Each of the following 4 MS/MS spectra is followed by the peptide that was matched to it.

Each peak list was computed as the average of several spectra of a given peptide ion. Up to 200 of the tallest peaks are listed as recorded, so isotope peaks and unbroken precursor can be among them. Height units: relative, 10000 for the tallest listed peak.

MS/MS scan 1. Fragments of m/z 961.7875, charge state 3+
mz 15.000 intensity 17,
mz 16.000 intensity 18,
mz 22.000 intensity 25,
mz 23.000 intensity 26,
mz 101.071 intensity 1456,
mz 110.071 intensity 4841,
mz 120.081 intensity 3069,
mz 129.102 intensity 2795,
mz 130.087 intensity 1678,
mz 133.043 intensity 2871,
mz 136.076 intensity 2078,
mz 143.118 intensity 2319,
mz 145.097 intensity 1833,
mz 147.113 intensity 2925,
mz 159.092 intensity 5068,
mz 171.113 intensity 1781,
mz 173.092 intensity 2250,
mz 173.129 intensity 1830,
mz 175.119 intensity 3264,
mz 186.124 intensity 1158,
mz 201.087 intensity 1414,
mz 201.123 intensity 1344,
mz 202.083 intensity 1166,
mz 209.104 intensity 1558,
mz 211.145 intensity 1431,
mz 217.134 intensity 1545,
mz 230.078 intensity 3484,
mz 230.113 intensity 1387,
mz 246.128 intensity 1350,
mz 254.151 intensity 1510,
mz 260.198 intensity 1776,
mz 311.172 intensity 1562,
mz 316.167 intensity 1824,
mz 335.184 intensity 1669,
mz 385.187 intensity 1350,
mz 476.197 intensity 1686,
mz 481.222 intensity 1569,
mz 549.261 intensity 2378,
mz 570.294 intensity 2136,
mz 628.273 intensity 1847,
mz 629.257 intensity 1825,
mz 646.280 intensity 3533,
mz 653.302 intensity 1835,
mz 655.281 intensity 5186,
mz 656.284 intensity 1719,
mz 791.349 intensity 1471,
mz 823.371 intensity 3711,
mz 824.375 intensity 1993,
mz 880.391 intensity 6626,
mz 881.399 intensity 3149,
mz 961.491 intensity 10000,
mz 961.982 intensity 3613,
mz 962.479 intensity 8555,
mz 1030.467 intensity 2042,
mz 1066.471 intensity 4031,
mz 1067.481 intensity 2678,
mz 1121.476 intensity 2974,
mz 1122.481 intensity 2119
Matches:
* TAGSSGANPFAC[Carbamidomethyl]IAAGIASLWGPAHGGANEA (90%)
Elemental formula: C124H187N37O41S | Bonds covered: 8 of 30 | Protein's organism: Escherichia coli
What each peak is:
655.281 y_7+
823.371 y_9+
880.391 y_10+
1066.471 y_11+
173.092 b_2+
230.113 b_3+
646.280 b_8+
1121.476 b_12+
201.087 y_2-H2O+
628.273 b_8-H2O+
629.257 b_8-NH3+
145.097 a_2+
143.118 GI-CO internal
171.113 GI internal
173.129 SL-CO internal
201.123 SL internal
209.104 AH internal
316.167 PFA internal
476.197 PFAC[Carbamidomethyl] internal
110.071 immonium H
120.081 immonium F
133.043 immonium C(cam)
159.092 immonium W
656.284 y_7+ iso1
824.375 y_9+ iso1
881.399 y_10+ iso1
1067.481 y_11+ iso1
1122.481 b_12+ iso1

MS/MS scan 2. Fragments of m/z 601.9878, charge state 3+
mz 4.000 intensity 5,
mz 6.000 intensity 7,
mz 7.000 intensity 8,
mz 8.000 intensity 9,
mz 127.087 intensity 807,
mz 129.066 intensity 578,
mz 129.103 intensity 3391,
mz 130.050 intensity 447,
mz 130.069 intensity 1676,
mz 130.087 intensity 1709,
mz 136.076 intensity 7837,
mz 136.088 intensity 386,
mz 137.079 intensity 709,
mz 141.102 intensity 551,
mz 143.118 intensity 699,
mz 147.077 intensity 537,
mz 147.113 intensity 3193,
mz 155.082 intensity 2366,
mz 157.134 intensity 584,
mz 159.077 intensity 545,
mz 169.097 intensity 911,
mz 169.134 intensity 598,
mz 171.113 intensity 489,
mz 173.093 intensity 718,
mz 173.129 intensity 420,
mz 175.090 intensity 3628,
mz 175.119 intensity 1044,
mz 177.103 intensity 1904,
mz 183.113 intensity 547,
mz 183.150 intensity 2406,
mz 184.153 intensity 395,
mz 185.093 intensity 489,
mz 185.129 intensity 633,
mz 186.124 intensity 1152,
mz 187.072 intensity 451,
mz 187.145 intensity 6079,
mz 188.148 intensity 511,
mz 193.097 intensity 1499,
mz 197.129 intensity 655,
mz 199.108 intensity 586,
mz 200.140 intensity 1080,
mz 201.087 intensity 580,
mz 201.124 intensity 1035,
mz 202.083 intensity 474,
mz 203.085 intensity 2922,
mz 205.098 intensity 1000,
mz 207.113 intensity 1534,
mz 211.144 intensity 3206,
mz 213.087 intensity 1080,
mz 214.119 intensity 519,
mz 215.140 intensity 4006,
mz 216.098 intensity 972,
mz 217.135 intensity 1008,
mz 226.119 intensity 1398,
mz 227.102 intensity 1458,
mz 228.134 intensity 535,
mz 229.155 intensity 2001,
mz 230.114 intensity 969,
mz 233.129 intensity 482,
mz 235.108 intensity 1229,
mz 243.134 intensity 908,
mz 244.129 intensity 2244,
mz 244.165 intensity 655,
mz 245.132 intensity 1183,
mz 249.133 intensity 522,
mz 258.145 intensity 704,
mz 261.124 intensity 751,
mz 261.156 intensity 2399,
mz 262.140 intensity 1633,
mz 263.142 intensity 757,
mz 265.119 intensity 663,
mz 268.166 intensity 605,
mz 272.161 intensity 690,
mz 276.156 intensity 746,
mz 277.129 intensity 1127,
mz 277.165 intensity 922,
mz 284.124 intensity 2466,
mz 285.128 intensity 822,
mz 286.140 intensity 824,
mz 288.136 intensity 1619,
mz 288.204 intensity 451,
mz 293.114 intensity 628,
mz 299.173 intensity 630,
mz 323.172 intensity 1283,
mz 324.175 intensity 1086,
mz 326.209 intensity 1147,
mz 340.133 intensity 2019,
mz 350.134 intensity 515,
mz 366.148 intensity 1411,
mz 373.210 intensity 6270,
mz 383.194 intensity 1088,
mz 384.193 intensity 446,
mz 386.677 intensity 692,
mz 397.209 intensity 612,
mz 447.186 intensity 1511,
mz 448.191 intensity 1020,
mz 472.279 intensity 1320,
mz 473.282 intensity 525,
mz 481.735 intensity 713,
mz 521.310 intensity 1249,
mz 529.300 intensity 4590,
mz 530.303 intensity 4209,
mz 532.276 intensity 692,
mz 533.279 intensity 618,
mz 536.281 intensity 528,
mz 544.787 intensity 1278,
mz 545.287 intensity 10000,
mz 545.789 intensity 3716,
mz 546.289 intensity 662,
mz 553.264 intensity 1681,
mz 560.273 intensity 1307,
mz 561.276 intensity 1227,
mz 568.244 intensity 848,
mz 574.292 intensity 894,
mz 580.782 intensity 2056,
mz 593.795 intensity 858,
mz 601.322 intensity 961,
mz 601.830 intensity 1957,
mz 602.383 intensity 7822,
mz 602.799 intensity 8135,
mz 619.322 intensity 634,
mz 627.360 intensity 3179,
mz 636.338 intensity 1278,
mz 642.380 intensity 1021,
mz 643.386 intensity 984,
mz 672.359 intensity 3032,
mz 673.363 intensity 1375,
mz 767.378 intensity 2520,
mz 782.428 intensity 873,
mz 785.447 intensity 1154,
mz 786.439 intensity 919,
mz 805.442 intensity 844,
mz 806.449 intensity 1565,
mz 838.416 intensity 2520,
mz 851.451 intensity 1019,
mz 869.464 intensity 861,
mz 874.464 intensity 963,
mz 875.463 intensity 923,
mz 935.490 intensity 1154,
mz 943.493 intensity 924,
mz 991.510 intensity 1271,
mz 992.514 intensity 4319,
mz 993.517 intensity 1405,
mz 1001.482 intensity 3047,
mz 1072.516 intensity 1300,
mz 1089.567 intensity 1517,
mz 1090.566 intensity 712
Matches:
* TLLGQQGYGTLAEVPEK (99%)
Elemental formula: C80H130N20O27 | Bonds covered: 7 of 16
What each peak is:
147.113 y_1+
276.156 y_2+
373.210 y_3+
472.279 y_4+
672.359 y_6+
785.447 y_7+
215.140 b_2+
129.103 y_1-H2O+
130.087 y_1-NH3+
258.145 y_2-H2O+
130.069 y_2-NH3++
869.464 y_8-NH3+
544.787 y_10-H2O++
197.129 b_2-H2O+
187.145 a_2+
272.161 GTL internal
299.173 LGQ internal
397.209 AEVP internal
136.076 immonium Y
137.079 immonium Y iso1
188.148 a_2+ iso1
473.282 y_4+ iso1
673.363 y_6+ iso1
786.439 y_7+ iso1

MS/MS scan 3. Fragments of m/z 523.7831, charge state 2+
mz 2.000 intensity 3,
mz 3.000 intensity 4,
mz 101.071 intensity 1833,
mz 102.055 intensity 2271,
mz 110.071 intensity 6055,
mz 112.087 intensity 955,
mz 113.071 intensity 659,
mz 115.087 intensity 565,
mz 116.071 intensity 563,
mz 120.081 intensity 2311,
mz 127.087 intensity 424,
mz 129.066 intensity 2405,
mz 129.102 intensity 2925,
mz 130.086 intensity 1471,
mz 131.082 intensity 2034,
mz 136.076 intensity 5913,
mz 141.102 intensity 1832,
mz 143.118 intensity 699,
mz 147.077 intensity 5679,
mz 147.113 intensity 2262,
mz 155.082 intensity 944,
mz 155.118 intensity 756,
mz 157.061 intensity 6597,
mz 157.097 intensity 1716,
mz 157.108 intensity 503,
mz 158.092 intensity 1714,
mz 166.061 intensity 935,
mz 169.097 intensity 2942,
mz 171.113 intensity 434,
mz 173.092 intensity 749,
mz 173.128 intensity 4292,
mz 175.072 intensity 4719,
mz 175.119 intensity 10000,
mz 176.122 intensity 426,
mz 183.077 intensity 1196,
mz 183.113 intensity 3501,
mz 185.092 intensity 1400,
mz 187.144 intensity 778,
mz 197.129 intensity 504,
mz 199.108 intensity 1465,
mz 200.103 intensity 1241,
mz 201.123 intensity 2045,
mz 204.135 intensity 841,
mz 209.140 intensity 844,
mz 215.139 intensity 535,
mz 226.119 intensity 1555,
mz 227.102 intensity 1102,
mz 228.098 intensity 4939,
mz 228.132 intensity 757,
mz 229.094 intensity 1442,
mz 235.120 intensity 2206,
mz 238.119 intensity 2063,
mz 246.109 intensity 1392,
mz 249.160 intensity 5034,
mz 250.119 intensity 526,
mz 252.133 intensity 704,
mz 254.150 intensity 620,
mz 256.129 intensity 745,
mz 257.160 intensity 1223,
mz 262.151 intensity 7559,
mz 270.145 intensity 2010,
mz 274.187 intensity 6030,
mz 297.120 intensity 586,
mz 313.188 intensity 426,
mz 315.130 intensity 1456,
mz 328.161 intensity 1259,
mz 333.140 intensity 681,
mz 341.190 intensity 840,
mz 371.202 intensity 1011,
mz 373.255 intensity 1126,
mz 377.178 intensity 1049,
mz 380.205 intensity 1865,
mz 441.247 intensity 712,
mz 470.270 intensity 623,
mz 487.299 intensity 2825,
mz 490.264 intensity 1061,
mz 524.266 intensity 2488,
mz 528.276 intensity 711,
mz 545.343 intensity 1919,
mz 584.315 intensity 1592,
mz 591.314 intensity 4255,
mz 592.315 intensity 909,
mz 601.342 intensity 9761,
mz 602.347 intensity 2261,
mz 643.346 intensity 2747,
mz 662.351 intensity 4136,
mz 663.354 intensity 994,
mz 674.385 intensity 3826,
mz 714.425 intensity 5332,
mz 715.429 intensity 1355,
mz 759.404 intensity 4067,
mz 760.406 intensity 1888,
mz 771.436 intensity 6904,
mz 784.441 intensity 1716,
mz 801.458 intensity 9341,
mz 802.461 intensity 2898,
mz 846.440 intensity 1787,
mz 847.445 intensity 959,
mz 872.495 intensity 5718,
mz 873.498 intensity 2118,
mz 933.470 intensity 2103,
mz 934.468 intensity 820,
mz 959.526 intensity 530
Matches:
* SSASLNNVVR (99%)
Elemental formula: C42H75N15O16 | Bonds covered: 9 of 9 | Protein's organism: Escherichia coli
What each peak is:
175.119 y_1+
274.187 y_2+
373.255 y_3+
487.299 y_4+
601.342 y_5+
714.425 y_6+
801.458 y_7+
872.495 y_8+
959.526 y_9+
175.072 b_2+
246.109 b_3+
333.140 b_4+
157.108 y_1-H2O+
158.092 y_1-NH3+
257.160 y_2-NH3+
470.270 y_4-NH3+
584.315 y_5-NH3+
157.061 b_2-H2O+
228.098 b_3-H2O+
315.130 b_4-H2O+
147.077 a_2+
313.188 NVV internal
328.161 NNV internal
441.247 LNNV internal
112.087 immonium R-NH3
176.122 y_1+ iso1
602.347 y_5+ iso1
715.429 y_6+ iso1
802.461 y_7+ iso1
873.498 y_8+ iso1

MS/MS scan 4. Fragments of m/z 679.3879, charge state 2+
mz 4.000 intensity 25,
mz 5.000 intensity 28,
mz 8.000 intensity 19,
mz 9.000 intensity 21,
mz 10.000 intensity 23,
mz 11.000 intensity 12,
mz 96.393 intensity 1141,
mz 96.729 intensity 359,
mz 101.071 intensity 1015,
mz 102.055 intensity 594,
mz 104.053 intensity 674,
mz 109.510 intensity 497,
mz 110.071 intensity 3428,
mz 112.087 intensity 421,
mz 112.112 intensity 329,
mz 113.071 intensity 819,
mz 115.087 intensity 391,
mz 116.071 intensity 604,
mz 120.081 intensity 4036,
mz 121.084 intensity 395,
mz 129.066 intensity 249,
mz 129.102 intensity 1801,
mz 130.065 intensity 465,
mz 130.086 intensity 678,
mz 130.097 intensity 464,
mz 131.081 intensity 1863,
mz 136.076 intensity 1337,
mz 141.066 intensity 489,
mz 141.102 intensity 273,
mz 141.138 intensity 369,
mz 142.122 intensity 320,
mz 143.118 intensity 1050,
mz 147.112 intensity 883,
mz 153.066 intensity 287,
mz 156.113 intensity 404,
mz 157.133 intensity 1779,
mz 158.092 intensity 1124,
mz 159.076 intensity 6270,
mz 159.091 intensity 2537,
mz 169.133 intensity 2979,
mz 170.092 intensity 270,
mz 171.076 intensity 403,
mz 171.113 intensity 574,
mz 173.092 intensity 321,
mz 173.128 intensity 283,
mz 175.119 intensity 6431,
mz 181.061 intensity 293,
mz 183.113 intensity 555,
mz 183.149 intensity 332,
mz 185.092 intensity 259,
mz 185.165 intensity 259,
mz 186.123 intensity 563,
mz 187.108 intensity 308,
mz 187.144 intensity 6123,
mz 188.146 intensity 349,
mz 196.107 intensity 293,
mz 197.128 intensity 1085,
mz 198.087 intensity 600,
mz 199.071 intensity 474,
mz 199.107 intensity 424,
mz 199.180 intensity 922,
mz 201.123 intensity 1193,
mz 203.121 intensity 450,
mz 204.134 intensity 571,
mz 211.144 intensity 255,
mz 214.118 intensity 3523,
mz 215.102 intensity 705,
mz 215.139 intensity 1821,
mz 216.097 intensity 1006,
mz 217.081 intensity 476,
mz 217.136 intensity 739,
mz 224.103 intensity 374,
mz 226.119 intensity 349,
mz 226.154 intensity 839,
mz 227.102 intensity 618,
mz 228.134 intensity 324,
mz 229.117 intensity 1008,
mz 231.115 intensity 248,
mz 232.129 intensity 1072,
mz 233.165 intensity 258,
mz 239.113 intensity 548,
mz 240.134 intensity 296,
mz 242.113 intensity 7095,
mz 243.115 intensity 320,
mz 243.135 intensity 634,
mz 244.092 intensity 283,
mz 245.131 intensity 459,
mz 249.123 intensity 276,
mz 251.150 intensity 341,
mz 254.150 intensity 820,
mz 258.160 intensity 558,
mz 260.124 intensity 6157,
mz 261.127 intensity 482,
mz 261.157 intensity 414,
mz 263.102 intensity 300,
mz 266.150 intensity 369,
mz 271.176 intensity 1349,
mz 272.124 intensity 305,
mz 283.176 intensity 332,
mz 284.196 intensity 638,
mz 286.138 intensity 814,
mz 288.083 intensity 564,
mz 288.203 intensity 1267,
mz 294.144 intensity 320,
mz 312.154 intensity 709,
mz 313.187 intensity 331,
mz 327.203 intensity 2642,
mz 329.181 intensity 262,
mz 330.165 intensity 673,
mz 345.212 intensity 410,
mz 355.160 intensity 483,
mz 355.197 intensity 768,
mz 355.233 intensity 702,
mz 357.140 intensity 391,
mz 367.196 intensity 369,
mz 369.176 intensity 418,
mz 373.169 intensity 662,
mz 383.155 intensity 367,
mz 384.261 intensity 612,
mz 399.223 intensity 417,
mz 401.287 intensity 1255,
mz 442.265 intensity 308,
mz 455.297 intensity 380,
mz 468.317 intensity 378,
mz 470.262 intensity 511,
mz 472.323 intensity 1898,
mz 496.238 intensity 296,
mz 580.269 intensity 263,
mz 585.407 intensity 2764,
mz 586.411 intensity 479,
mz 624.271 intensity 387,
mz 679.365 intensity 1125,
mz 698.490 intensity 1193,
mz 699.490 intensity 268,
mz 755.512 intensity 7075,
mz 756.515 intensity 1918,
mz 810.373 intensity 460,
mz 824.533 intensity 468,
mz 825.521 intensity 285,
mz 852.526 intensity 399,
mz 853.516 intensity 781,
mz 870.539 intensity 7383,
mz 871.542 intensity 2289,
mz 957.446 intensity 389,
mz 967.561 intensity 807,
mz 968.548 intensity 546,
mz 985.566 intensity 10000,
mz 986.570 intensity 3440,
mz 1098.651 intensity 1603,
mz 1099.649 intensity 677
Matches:
* TGTIDN[Deamidated]GILALIR (99%)
Elemental formula: C59H104N16O20 | Bonds covered: 11 of 12 | Protein's organism: Escherichia coli
What each peak is:
175.119 y_1+
288.203 y_2+
401.287 y_3+
472.323 y_4+
585.407 y_5+
698.490 y_6+
755.512 y_7+
870.539 y_8+
985.566 y_9+
1098.651 y_10+
159.076 b_2+
260.124 b_3+
158.092 y_1-NH3+
271.176 y_2-NH3+
384.261 y_3-NH3+
455.297 y_4-NH3+
853.516 y_8-NH3+
967.561 y_9-H2O+
968.548 y_9-NH3+
141.066 b_2-H2O+
242.113 b_3-H2O+
355.197 b_4-H2O+
131.081 a_2+
232.129 a_3+
143.118 GI-CO internal
171.113 GI internal
187.144 TI-CO internal
197.128 TI-H2O internal
201.123 ID-CO internal
215.139 TI internal
229.117 ID internal
284.196 GIL internal
286.138 N[Deamidated]GI internal
288.083 DN[Deamidated]G internal
312.154 TID-H2O internal
330.165 TID internal
355.233 GILA internal
399.223 N[Deamidated]GIL internal
112.087 immonium R-NH3
188.146 TI-CO internal iso1
243.115 b_3-H2O+ iso1
261.127 b_3+ iso1
586.411 y_5+ iso1
699.490 y_6+ iso1
756.515 y_7+ iso1
871.542 y_8+ iso1
986.570 y_9+ iso1
1099.649 y_10+ iso1

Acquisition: Sample from Escherichia coli. How were the ions fragmented? By HCD.